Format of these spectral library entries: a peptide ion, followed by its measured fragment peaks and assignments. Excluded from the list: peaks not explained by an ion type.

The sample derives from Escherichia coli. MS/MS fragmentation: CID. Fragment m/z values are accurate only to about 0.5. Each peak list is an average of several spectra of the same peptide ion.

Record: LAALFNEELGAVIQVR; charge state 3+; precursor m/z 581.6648
1130.6;158 [b11 isotope],1129.6;331 [b11],1058.6;144 [b10],888.5;196 [b8],780.2;169 [y14^2+]
759.3;253 [b7],742.6;340 [y7],685.4;149 [y6],671.7;338 [b13^2+],614.6;643 [y11^2+ or y5]
529.9;307 [b10^2+],515.3;999 [y4],402.4;292 [y3]
Est. probability: 0.99

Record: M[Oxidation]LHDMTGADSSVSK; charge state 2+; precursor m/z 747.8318
1243.5;56 [b12-H2O],1235.5;42 [y12 isotope],1234.4;111 [y12],1098.5;170 [y11 isotope],1097.4;360 [y11]
1079.5;40 [y11-H2O],989.4;48 [b9 isotope],988.4;90 [b9],983.4;95 [y10 isotope],982.6;205 [y10]
852.4;85 [y9 isotope],851.4;291 [y9],750.3;66 [y8],644.2;89 [b5],622.4;54 [y6]
617.9;999 [y12^2+],513.2;85 [b4],508.3;49 [y5 isotope],507.2;226 [y5],398.2;40 [b3]
Est. probability: 0.99

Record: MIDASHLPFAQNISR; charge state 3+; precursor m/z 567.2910
933.4;31 [y8 isotope],932.4;53 [y8],785.1;169 [y14^2+],768.3;42 [b7],728.5;999 [y13^2+]
719.9;107 [b13^2+],671.0;58 [y12^2+],655.1;21 [b6],617.2;47 [y5],542.5;20 [b10^2+]
490.3;19 [y4 isotope],489.3;73 [y4],262.1;20 [y2],217.2;76 [a2]
Est. probability: 0.99